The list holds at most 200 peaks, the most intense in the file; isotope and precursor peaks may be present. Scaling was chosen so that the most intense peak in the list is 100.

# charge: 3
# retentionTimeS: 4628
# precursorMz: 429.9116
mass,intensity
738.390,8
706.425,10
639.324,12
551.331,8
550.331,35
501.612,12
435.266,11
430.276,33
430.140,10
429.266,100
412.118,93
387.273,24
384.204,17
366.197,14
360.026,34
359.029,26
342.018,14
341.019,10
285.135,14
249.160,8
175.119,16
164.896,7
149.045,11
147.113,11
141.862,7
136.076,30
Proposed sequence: HFVPTGVYIVR
Reliability: 99%
Modified residues: none; Calculated mass: 1286.7135 Da; Error: -0.4 ppm; Intensity explained: 33%; From protein: Cap-specific mRNA (nucleoside-2'-O-)-methyltransferase 1 (Cmtr1, Q9DBC3); Organism: Mus musculus; Precursor neutral mass: 1286.713 Da; Residues the ladder does not order: H1-F2, P4-T5, I9-V10
Peak identities: 175.119 is y1 | 387.273 is y3 | 550.331 is y4 | 706.425 is y6 | 285.135 is b2 | 384.204 is b3 | 639.324 is b6 | 738.390 is b7 | 366.197 is b3-18 | 136.076 is Y immonium | 551.331 is y4+i

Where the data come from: Sample origin: Mus musculus. The digestion used trypsin. Instrument used: Orbitrap Exploris 480. Fragmentation used: HCD.